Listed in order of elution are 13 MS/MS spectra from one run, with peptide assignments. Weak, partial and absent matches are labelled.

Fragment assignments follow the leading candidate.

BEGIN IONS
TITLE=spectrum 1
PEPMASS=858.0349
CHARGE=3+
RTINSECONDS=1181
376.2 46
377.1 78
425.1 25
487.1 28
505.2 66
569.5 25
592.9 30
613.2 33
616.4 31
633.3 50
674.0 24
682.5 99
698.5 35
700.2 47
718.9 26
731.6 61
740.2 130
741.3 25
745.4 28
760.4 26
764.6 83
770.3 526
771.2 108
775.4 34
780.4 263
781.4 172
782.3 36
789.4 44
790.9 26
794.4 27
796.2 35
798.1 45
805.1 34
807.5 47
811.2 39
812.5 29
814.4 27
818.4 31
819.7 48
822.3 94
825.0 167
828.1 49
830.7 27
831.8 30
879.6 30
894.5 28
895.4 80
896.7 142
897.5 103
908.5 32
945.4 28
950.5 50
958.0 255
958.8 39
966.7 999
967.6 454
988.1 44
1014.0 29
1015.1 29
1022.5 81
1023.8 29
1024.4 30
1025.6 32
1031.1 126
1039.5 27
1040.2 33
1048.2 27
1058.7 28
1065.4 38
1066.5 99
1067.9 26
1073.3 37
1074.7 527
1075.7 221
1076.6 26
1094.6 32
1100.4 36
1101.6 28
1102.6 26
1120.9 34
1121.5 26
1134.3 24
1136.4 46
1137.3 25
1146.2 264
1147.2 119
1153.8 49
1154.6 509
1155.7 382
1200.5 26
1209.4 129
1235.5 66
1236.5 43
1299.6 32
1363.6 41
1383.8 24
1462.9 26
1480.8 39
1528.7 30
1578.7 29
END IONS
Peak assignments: none made
Candidate peptides: no reliable match

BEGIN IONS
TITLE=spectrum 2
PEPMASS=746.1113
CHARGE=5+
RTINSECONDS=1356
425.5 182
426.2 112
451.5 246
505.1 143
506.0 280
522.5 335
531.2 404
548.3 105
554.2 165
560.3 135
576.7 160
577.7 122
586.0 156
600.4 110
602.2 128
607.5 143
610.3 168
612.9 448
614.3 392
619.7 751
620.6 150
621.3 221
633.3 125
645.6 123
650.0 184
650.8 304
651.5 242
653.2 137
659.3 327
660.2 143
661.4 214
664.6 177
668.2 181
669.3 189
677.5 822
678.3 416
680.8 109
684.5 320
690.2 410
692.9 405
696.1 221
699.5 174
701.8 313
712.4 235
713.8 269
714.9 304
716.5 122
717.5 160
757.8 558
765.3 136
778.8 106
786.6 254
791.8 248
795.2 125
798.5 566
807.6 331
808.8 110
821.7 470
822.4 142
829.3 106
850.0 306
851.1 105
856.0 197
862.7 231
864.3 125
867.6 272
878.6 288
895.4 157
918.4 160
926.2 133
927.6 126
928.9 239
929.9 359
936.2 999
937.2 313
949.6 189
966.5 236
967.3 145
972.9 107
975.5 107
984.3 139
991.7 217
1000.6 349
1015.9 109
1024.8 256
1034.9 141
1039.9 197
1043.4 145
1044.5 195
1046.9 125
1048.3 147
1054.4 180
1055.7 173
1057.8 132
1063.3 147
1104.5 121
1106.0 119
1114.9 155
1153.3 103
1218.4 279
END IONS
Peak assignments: 699.5 [y6+]; 531.2 [y9++]; 612.9 [y10++]; 850.0 [y14++]; 878.6 [y15++]; 936.2 [y16++]; 1000.6 [y17++]; 1057.8 [y18++]; 505.1 [b4+]; 757.8 [b12++]; 807.6 [b13++]; 928.9 [b15++]; 619.7 [b15+++]
Candidate peptides: {"NC[+57.0215]ETHKDDQLIC[+57.0215]VNEN[+0.9840]GGC[+57.0215]EQYC[+57.0215]SDHTGTKR": 0.95}

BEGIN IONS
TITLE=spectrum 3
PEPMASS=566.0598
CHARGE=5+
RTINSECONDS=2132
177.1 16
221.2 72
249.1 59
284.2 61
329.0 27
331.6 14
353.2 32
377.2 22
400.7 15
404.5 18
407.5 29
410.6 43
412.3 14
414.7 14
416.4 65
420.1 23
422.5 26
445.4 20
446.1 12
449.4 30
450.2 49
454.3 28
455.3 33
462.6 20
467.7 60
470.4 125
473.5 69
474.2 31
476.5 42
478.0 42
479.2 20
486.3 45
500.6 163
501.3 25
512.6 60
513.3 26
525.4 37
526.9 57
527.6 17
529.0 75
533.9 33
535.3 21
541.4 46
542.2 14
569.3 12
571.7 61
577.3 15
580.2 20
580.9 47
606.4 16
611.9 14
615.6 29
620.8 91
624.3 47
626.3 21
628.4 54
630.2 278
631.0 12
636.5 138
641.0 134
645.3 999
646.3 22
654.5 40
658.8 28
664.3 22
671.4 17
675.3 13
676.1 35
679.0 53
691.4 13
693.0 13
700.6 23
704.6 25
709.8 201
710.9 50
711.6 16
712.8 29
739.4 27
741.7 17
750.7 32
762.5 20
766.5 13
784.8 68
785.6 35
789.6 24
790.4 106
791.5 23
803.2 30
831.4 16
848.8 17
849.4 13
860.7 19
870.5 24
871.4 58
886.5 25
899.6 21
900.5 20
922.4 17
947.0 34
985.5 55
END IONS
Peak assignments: 454.3 [y4+]; 541.4 [y5+]; 654.5 [y6+]; 899.6 [y9+]; 500.6 [y10++]; 630.2 [y12++]; 709.8 [y13++]; 249.1 [b2+]; 620.8 [y12-H2O++]; 221.2 [a2+]; 636.5 [y17+++ or y6-H2O+]; 542.2 [y5+ isotope]
Candidate peptides: {"FTPTETNKAEQC[+57.0215]C[+57.0215]EETASSISLHGK as its M+1 isotope": 0.98}

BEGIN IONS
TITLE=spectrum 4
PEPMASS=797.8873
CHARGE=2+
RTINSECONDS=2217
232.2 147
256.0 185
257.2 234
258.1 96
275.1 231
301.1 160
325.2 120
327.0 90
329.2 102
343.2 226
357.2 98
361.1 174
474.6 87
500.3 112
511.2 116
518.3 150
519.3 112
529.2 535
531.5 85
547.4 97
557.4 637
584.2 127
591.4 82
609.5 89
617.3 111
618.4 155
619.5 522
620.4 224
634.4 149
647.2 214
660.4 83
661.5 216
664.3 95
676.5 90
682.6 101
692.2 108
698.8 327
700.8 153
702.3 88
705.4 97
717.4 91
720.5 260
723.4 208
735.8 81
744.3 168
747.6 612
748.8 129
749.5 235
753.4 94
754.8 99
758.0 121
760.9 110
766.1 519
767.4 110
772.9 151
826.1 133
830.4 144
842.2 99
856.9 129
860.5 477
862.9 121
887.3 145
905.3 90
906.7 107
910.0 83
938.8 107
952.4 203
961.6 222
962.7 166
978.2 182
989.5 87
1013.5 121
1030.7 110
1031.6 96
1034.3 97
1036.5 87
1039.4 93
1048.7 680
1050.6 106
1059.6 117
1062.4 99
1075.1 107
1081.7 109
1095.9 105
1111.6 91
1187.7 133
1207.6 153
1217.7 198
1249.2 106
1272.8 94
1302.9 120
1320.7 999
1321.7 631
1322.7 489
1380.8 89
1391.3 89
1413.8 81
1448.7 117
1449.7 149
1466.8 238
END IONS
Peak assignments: 275.1 [y2+]; 518.3 [y4+]; 619.5 [y5+]; 747.6 [y6+]; 860.5 [y7+]; 961.6 [y8+]; 1048.7 [y9+]; 361.1 [b4+]; 547.4 [b5+]; 634.4 [b6+]; 1320.7 [b12+]; 1448.7 [b13+]; 500.3 [y4-H2O+]; 1217.7 [y10-NH3+]; 256.0 [b3-H2O+]; 343.2 [b4-H2O+]; 529.2 [b5-H2O+]; 717.4 [b7-H2O+]; 830.4 [b8-H2O+]; 1059.6 [b10-H2O+]; 1187.7 [b11-H2O+]; 257.2 [y2-H2O+ or b3-NH3+]; 620.4 [y5+ isotope]; 962.7 [y8+ isotope]
Candidate peptides: {"[+27.9949]-STGSWSTLKTQDQK": 0.85, "something else": 0.15}

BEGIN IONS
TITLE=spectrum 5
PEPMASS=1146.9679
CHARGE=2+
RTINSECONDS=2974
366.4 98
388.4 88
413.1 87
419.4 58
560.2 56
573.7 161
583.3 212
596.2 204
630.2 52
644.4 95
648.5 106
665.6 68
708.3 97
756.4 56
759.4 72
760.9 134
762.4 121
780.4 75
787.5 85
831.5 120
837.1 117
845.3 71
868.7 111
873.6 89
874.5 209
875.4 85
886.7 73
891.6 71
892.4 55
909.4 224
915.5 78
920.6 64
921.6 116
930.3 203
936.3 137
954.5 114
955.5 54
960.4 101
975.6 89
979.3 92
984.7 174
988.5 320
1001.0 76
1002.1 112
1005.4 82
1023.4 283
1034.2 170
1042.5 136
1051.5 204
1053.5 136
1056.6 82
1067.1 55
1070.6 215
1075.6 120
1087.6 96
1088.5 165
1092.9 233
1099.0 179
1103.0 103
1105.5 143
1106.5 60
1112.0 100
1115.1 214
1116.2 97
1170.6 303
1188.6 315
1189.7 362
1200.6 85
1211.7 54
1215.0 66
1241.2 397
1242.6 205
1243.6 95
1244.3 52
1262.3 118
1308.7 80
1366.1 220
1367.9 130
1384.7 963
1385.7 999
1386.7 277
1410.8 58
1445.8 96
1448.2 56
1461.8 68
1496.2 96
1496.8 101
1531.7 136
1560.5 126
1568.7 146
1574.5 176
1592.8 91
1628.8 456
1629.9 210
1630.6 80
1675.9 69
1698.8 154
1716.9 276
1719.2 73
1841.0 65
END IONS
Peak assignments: 596.2 [y4+]; 954.5 [y8+]; 1051.5 [y9+]; 1188.6 [y10+]; 644.4 [y11++]; 1384.7 [y12+]; 1531.7 [y13+]; 1628.8 [y14+]; 915.5 [y16++]; 1023.4 [y18++]; 762.4 [b7+]; 909.4 [b8+]; 1105.5 [b10+]; 1242.6 [b11+]; 1568.7 [b15+]; 708.3 [y5-NH3+]; 1170.6 [y10-H2O+]; 1698.8 [y15-NH3+]; 560.2 [b5-H2O+]; 988.5 [b9-H2O+]; 1088.5 [b10-NH3+]; 955.5 [y8+ isotope]; 1106.5 [b10+ isotope]; 1243.6 [b11+ isotope]; 1385.7 [y12+ isotope]; 1629.9 [y14+ isotope]
Candidate peptides: {"SC[+57.0215]ESNSPFPVHPGTAEC[+57.0215]C[+57.0215]T[+27.9949]K": 0.80, "SC[+57.0215]ESNSPFPVHPGTAEC[+57.0215]C[+57.0215]TK[+27.9949]": 0.05, "something else": 0.15}

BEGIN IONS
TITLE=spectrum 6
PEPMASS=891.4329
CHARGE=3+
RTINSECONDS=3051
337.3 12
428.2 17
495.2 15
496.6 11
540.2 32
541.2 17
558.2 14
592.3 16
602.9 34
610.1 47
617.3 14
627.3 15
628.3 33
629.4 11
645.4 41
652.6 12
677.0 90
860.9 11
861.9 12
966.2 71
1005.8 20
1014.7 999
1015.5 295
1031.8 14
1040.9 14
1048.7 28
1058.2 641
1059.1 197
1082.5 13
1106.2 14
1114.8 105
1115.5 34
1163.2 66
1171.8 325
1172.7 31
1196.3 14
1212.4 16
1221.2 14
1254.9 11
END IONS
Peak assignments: 602.9 [y10++]; 966.2 [y16++]; 1014.7 [y17++]; 1058.2 [y18++]; 1114.8 [y19++]; 1171.8 [y20++]; 645.4 [b7+]; 1005.8 [y17-H2O++]; 540.2 [b6-H2O+]; 628.3 [b7-NH3+]; 677.0 [y17+++ or b13-NH3++]; 629.4 [b7-NH3+ isotope]
Candidate peptides: {"GSSVNLSPPLEQC[+57.0215]VPDRGQQYQGR": 0.90}

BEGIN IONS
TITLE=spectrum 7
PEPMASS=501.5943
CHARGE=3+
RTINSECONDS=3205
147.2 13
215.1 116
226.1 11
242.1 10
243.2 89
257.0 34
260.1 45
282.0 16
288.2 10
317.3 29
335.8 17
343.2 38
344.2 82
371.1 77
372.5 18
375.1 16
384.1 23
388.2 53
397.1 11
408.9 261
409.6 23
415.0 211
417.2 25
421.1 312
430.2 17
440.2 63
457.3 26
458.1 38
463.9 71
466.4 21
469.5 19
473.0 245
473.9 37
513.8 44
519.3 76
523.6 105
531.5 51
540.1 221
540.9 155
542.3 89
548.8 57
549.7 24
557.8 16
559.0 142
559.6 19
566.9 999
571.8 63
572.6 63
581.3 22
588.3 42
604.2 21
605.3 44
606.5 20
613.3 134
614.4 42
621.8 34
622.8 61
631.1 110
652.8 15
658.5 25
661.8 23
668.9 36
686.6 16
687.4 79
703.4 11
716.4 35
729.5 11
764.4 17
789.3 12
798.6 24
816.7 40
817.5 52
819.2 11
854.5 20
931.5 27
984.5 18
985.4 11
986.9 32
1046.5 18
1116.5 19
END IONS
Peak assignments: 388.2 [y3+]; 519.3 [y4+]; 408.9 [y7++]; 473.0 [y8++]; 523.6 [y9++]; 566.9 [y10++]; 631.1 [y11++]; 421.1 [y11+++]; 243.2 [b2+]; 371.1 [b3+]; 458.1 [b4+]; 687.4 [b6+]; 344.2 [b6++]; 415.0 [y11-H2O+++]; 440.2 [b4-H2O+]; 542.3 [b5-NH3+]; 215.1 [a2+]
Candidate peptides: {"C[+39.9949]VQSTKPSLMIQK": 0.75, "something else": 0.25}

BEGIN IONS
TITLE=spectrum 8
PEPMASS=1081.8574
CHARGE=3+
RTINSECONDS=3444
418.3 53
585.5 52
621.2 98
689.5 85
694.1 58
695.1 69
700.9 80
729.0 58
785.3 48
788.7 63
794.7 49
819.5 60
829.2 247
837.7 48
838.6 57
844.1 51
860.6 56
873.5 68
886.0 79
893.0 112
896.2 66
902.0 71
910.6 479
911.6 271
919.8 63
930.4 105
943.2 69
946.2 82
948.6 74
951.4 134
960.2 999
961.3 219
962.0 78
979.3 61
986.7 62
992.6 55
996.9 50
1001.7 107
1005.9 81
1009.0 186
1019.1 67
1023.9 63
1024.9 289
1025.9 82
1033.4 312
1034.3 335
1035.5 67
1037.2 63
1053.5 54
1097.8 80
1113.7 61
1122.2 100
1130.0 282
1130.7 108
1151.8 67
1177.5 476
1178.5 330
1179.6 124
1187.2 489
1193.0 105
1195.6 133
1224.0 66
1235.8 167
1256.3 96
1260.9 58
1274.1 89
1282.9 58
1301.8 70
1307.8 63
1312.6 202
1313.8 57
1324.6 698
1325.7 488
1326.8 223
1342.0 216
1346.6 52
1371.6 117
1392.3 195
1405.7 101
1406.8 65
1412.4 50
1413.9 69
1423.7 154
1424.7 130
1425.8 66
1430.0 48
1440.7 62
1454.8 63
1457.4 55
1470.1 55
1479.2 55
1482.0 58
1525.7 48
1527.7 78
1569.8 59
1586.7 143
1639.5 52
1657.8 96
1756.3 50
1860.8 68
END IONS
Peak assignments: 621.2 [y6+]; 1177.5 [y11+]; 1324.6 [y12+]; 1423.7 [y13+]; 1586.7 [y14+]; 1657.8 [y15+]; 418.3 [b3+]; 873.5 [b7+]; 1001.7 [b8+]; 729.0 [b13++]; 910.6 [b16++]; 960.2 [b17++]; 1033.4 [b18++]; 689.5 [b18+++]; 1405.7 [y13-H2O+]; 829.2 [b15++ or y15++]; 1024.9 [b18-H2O++ or b18-NH3++]; 1178.5 [y11+ isotope]; 1325.7 [y12+ isotope]; 1406.8 [y13-H2O+ isotope]; 1424.7 [y13+ isotope]
Candidate peptides: {"C[+57.0215]KEVKVEKPTADAEAYVFTPNMIC[+57.0215]AGGEK as its M+1 isotope": 0.90}

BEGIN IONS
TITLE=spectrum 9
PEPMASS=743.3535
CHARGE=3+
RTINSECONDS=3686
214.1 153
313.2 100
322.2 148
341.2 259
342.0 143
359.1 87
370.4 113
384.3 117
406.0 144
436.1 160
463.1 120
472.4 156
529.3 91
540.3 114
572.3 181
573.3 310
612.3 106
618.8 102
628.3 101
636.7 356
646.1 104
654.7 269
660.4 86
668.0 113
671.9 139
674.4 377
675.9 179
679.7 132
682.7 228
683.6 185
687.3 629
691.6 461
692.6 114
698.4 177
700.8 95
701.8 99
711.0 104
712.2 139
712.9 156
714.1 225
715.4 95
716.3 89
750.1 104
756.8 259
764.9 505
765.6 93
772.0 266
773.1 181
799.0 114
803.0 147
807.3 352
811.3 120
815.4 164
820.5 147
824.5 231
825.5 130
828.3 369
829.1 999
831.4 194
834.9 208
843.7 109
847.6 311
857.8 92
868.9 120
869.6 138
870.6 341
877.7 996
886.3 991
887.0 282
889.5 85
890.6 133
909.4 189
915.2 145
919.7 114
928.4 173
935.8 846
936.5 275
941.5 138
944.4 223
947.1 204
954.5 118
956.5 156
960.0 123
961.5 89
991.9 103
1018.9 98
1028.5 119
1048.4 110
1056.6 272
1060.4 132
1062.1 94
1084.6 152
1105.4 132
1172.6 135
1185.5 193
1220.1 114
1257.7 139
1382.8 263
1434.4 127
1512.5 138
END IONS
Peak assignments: 322.2 [y2+]; 436.1 [y3+]; 573.3 [y4+]; 687.3 [y5+]; 824.5 [y6+]; 1056.6 [y8+]; 1185.5 [y9+]; 691.6 [y11++]; 764.9 [y12++]; 829.1 [y13++]; 886.3 [y14++]; 935.8 [y15++]; 359.1 [b3+]; 572.3 [b5+]; 847.6 [b7+]; 1172.6 [b10+]; 828.3 [b14++]; 636.7 [b16+++]; 341.2 [b3-H2O+]; 825.5 [y6+ isotope]
Candidate peptides: {"[+27.9949]-GSWVNKFPVEMTHNHNFR": 0.70, "GS[+27.9949]WVNKFPVEMTHNHNFR": 0.15, "something else": 0.15}

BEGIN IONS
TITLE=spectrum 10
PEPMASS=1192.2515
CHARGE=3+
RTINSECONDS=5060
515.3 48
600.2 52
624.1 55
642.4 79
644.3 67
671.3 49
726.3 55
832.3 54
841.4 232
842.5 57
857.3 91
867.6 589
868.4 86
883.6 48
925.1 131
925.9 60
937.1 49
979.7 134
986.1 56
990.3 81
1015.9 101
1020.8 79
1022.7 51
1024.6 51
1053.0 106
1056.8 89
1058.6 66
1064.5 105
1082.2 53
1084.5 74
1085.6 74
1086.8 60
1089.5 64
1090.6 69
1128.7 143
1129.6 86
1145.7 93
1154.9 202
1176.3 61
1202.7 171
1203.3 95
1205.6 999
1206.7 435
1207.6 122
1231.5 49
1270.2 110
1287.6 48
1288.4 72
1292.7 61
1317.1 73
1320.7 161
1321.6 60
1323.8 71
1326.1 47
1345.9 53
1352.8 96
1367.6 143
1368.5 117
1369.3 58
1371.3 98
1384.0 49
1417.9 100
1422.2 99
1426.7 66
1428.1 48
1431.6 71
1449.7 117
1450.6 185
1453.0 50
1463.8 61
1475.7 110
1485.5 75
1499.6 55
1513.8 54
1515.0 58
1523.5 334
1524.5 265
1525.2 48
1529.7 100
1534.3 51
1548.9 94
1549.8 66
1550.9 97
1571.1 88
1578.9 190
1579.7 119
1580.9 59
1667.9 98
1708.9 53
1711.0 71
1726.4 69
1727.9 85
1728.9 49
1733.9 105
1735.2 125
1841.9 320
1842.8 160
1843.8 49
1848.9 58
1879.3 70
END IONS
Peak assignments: 979.7 [y9+]; 1205.6 [y11+]; 1320.7 [y12+]; 1449.7 [y13+]; 1548.9 [y14+]; 1733.9 [y16+]; 867.6 [y16++]; 1848.9 [y17+]; 925.1 [y17++]; 1089.5 [y20++]; 1202.7 [y22++]; 1287.6 [y24++]; 1367.6 [y25++]; 1523.5 [y28++]; 841.4 [b7+]; 1841.9 [b16+]; 1090.6 [y10-H2O+]; 1708.9 [b15-H2O+]; 1015.9 [b27+++ or y28+++]; 842.5 [b7+ isotope]; 1206.7 [y11+ isotope]; 1321.6 [y12+ isotope]; 1549.8 [y14+ isotope]; 1842.8 [b16+ isotope]
Candidate peptides: {"LKC[+57.0215]QPVDC[+57.0215]GIPESIEN[+0.9840]GKVEDPESTLFGSVIR": 0.40, "something else": 0.60}

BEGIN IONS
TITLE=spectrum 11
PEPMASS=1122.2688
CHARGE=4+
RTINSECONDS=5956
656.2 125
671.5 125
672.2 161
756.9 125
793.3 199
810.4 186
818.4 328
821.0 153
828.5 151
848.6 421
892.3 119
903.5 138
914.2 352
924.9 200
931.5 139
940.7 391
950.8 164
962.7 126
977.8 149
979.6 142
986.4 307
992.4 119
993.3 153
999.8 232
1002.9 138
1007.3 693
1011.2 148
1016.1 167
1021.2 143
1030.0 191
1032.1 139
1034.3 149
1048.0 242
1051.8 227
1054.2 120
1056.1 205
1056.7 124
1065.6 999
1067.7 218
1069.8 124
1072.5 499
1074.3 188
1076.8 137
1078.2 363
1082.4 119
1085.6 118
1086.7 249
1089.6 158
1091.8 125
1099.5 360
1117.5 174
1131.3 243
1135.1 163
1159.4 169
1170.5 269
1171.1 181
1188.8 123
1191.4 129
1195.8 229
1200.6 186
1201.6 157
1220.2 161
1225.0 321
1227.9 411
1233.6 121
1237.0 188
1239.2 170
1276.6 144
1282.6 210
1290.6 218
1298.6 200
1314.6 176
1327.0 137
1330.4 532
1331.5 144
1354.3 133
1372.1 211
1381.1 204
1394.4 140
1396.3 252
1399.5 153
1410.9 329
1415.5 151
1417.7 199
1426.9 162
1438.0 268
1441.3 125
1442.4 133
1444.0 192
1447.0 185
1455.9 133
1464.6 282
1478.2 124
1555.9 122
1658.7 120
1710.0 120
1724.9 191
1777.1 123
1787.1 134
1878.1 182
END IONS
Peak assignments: 656.2 [y6+]; 793.3 [y7+]; 1016.1 [y18++]; 1131.3 [y20++]; 1188.8 [y21++]; 1237.0 [y22++]; 1330.4 [y23++]; 671.5 [b6+]; 818.4 [b7+]; 848.6 [b15++]; 914.2 [b16++]; 1007.3 [b17++]; 1227.9 [b21++]
Candidate peptides: {"RDTANLFPQTSLTLHMWPDTEGTFNVEC[+57.0215]LTTDHYTGGMK as its M+1 isotope": 0.70, "RDTANLFPQTSLTLHMWPDTEGTFN[+0.9840]VEC[+57.0215]LTTDHYTGGMK": 0.15, "something else": 0.15}

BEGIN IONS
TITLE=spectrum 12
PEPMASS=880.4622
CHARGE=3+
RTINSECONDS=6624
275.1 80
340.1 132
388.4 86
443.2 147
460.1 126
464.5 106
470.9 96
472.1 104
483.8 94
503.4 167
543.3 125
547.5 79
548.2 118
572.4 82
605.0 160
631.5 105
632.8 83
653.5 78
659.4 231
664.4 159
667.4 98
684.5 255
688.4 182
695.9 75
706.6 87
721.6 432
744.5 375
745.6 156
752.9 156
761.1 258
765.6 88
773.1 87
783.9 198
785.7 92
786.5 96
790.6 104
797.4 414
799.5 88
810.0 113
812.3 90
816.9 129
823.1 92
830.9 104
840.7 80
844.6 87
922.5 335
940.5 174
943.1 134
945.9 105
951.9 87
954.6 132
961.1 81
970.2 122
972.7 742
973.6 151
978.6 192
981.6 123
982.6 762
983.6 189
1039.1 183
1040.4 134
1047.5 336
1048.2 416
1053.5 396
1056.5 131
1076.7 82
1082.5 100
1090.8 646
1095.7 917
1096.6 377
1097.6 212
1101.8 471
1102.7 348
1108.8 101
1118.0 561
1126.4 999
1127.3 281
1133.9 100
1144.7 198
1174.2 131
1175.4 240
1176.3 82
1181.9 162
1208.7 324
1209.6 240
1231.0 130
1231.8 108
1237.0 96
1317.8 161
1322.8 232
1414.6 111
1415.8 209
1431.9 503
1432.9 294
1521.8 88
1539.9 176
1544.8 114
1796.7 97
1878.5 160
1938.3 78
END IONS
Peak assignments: 388.4 [y3+]; 503.4 [y4+]; 631.5 [y5+]; 744.5 [y6+]; 972.7 [y8+]; 1101.8 [y9+]; 1317.8 [y11+]; 659.4 [y11++]; 1431.9 [y12+]; 773.1 [y13++]; 922.5 [y16++]; 978.6 [y17++]; 1047.5 [y18++]; 1090.8 [y19++]; 1126.4 [y20++]; 547.5 [b5+]; 684.5 [b6+]; 797.4 [b7+]; 982.6 [b9+]; 1095.7 [b10+]; 1208.7 [b11+]; 605.0 [b11++]; 1322.8 [b12+]; 1938.3 [y17-H2O+]; 667.4 [b6-NH3+]; 761.1 [b14-H2O++]; 1174.2 [b21-H2O++]; 954.6 [y8-H2O+ or a9+]; 745.6 [y6+ isotope]; 973.6 [y8+ isotope]; 983.6 [b9+ isotope]; 1096.6 [b10+ isotope]; 1102.7 [y9+ isotope]; 1209.6 [b11+ isotope]; 1432.9 [y12+ isotope]
Candidate peptides: {"[+27.9949]-NFVASHIANILNSEELDIQDLKK": 0.80, "something else": 0.20}

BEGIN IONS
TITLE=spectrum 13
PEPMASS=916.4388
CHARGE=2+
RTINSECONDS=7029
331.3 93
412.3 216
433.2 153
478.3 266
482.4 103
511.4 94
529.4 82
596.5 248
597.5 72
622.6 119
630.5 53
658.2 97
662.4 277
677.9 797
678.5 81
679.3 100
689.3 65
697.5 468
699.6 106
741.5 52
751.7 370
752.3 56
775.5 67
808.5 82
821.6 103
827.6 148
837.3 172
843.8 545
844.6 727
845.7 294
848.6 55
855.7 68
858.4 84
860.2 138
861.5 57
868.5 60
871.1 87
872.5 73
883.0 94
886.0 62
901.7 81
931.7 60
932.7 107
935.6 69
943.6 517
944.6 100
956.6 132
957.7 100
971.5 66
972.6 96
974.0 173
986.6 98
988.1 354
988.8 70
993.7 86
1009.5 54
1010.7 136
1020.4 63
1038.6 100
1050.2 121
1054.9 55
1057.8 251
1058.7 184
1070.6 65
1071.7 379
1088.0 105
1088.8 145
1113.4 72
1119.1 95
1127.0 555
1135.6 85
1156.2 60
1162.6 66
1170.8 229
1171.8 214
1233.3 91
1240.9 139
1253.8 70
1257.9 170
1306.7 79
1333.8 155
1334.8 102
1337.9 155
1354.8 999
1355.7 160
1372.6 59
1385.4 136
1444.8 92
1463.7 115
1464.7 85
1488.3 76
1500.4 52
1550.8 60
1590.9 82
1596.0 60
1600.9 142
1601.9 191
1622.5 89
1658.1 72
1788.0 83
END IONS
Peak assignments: 482.4 [y4+]; 596.5 [y5+]; 697.5 [y6+]; 844.6 [y7+]; 943.6 [y8+]; 1071.7 [y9+]; 1257.9 [y10+]; 1354.8 [y11+]; 677.9 [y11++]; 751.7 [y12++]; 808.5 [y13++]; 837.3 [y14++]; 331.3 [b3+]; 478.3 [b4+]; 1135.6 [b9+]; 1463.7 [b12+]; 1600.9 [b13+]; 872.5 [b7-NH3+]; 971.5 [b8-NH3+]; 861.5 [a7+]; 597.5 [y5+ isotope]; 845.7 [y7+ isotope]; 944.6 [y8+ isotope]; 1355.7 [y11+ isotope]; 1464.7 [b12+ isotope]
Candidate peptides: {"[+27.9949]-MGNFPWQVFTNIHGR": 0.85, "something else": 0.15}

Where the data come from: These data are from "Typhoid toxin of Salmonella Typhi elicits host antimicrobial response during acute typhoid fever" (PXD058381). The sample under study is from Homo sapiens. Plasma proteomics of human participants challenged with wild-type toxigenic or toxin-negative Salmonella Typhi, compared with uninfected baseline samples. The study asks which host proteins are released in response to typhoid toxin during bacteraemia. Conditions of this sample: material: blood plasma, immunodepleted of 14 abundant proteins. Protease for the digest: trypsin. Acquired on LTQ Orbitrap Elite with CID. Expect fragment mass errors of up to 0.5 m/z.